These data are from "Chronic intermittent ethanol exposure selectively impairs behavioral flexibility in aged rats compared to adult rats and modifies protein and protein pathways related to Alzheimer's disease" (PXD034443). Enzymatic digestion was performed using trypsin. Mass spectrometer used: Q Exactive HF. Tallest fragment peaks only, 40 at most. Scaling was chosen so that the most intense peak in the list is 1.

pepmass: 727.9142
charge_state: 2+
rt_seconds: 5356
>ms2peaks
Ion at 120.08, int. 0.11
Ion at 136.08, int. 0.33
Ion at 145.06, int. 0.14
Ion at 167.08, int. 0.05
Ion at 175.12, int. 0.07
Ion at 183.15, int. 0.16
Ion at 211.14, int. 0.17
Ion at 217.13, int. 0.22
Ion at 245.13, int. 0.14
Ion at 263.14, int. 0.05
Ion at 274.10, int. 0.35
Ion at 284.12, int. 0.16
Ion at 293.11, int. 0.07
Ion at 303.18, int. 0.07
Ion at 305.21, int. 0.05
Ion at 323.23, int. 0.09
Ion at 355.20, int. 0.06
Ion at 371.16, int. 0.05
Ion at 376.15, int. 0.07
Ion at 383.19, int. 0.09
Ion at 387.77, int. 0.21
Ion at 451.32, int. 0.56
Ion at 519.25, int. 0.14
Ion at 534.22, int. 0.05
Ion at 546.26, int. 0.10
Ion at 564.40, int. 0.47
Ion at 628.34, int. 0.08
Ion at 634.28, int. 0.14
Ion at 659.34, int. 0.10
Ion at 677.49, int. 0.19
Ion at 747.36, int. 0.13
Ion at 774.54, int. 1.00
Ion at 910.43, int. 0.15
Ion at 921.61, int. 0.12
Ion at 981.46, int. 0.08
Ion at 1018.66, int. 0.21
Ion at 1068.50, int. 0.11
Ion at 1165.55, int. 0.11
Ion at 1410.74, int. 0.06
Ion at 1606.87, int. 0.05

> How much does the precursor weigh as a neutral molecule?
Mass (neutral) 1453.814 Da, computed as (m/z − 1.00728) × 2.

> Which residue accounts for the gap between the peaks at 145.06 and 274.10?
Subtraction gives 129.04, which matches the residue mass of glutamate (E) (129.04).

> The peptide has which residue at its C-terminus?
Lysine [K].

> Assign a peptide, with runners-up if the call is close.
SGEYPFPLIK[TMTpro]
Confidence: 0.99

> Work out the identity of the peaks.
120.08 imm. F; 136.08 imm. Y; 145.06 b2+; 183.15 internal-PL-CO; 211.14 internal-PL; 217.13 internal-PF-CO; 245.13 internal-PF; 274.10 b3+; 293.11 internal-EY; 305.21 tag ion; 451.32 y1+; 534.22 b5+; 564.40 y2+; 677.49 y3+; 774.54 y4+; 921.61 y5+; 1018.66 y6+

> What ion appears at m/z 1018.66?
The peak at m/z 1018.66 comes from y6+, that is, the last 6 residues (PFPLIK), charge 1+.

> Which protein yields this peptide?
Medium-chain specific acyl-CoA dehydrogenase, mitochondrial (Acadm, P08503), residues 70 to 79.

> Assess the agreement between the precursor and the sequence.
Against the calculated m/z of 727.9144, the error is -0.2 ppm.